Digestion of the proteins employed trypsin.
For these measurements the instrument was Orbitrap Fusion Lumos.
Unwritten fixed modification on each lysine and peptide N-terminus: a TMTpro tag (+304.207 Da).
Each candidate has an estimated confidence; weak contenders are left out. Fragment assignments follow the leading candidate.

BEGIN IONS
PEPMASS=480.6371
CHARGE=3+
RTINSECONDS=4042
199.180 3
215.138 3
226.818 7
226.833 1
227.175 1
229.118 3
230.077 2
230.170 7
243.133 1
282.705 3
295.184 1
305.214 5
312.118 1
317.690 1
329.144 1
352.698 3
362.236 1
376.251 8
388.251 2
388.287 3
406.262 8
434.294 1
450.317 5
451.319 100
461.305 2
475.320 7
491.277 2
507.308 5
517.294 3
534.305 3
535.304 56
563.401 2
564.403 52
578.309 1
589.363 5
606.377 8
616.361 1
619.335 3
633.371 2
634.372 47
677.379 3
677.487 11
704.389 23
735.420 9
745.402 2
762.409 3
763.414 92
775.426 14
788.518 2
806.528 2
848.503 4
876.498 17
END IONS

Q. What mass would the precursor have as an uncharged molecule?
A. Subtract 1.00728 from the m/z and multiply the result by 3: 1438.889 Da.

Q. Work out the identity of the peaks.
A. 451.319: y1 +K; 564.403: y2 +L; 282.705: y2++; 677.487: y3 +L; 806.528: y4 +E; 406.262: b1 +T; 535.304: b2 +E; 634.372: b3 +V; 763.414: b4 +E; 876.498: b5 +L; 434.294: y1-NH3; 788.518: y4-H2O; 517.294: b2-H2O; 616.361: b3-H2O; 745.402: b4-H2O; 507.308: a2; 606.377: a3; 735.420: a4; 848.503: a5; 199.180: int LL-CO; 215.138: int EL-CO; 227.175: int LL; 229.118: int EV; 243.133: int EL; 305.214: tag ion

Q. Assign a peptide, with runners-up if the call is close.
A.
1. TEVELLK [secure, 98%]

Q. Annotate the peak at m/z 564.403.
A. m/z 564.403, ion y2, the last 2 residues (LK), charge 1+.